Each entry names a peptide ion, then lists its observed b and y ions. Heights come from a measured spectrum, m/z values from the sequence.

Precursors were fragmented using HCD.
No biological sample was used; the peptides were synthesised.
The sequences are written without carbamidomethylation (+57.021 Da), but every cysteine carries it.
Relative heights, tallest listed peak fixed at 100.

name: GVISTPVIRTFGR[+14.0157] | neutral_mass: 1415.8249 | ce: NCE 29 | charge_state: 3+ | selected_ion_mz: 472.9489
    m/z (Th)      Abund %   assignment
======================================
      157.10            7           b2
      189.13            1           y1
      270.18            3           b3
      431.77            1         y7²⁺
      480.29           24         y8²⁺
      494.27            1           y4
      530.82           16         y9²⁺
      574.33          100        y10²⁺
      630.87           83        y11²⁺

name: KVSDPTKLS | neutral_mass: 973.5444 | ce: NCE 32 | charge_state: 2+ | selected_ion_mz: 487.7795
    m/z (Th)      Abund %   assignment
======================================
      106.05            4           y1
      219.13           39           y2
      228.17           22           b2
      315.20            9           b3
      347.23           35           y3
      378.72            4         b7²⁺
      430.23           96           b4
      435.26           35         b8²⁺
      448.28            9           y4
      545.33          100           y5
      628.33           87           b6
      660.36            9           y6
      747.39           52           y7
      756.43           83           b7
      846.46           26           y8

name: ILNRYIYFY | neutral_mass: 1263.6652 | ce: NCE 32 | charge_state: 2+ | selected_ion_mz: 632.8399
    m/z (Th)      Abund %   assignment
======================================
      182.08           41           y1
      227.18            5           b2
      249.16            4         b4²⁺
      329.15           41           y2
      330.70            3         b5²⁺
      387.24            2         b6²⁺
      492.21            1           y3
      497.32           12           b4
      660.38           26           b5
      773.47           59           b6
      924.46            2           y6
      936.53          100           b7
     1038.50           22           y7
     1083.60           24           b8
     1151.59            8           y8

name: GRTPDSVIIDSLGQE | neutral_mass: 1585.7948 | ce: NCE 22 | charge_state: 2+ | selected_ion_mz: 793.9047
    m/z (Th)      Abund %   assignment
======================================
      148.06            6           y1
      214.13            6           b2
      276.12           50           y2
      315.18           12           b3
      333.14           90           y3
      413.72            6         b8²⁺
      446.22           31           y4
      470.27           10         b9²⁺
      527.26           13           b5
      527.78           12        b10²⁺
      533.26           35           y5
      571.30           33        b11²⁺
      627.84           17        b12²⁺
      648.28           65           y6
      656.35           17        b13²⁺
      713.36           62           b7
      720.38           67        b14²⁺
      761.37           54           y7
      826.44           96           b8
      874.45           27           y8
      939.53          100           b9
     1054.55           40          b10
     1141.58           31          b11
     1254.67           85          b12
     1272.63            4          y12
     1311.69           37          b13
     1373.68            2          y13
     1439.75            2          b14

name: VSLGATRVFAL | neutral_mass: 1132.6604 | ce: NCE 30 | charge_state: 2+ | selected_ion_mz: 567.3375
    m/z (Th)      Abund %   assignment
======================================
      132.10           17           y1
      187.11           25           b2
      203.14           17           y2
      300.19            2           b3
      343.20            3         b7²⁺
      350.21            2           y3
      357.21            2           b4
      428.25            1           b5
      474.29            7         y9²⁺
      605.38            5           y5
      685.40            6           b7
      706.42           20           y6
      777.46           19           y7
      784.47            7           b8
      834.48          100           y8
      931.54           12           b9
      947.57           39           y9
     1002.57            6          b10
     1034.60           27          y10

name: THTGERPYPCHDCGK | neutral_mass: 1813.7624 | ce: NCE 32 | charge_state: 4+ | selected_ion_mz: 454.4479
    m/z (Th)      Abund %   assignment
======================================
      147.11           23           y1
      204.13           25           y2
      239.11          100           b2
      308.63           28         y5²⁺
      340.16           15           b3
      341.67            5         b6²⁺
      364.16          100           y3
      390.19            5         b7²⁺
      397.18           14           b4
      430.52            5        y10³⁺
      437.17           27         y7²⁺
      446.20            6        b11³⁺
      471.73           30         b8²⁺
      479.19           78           y4
      484.54            6        b12³⁺
      492.54           19        y12³⁺
      526.23           90           b5
      556.89            7        b14³⁺
      571.91            6        y14³⁺
      616.25           43           y5
      738.31           11        y12²⁺
      776.28           11           y6
      788.84            4        y13²⁺
      873.33           15           y7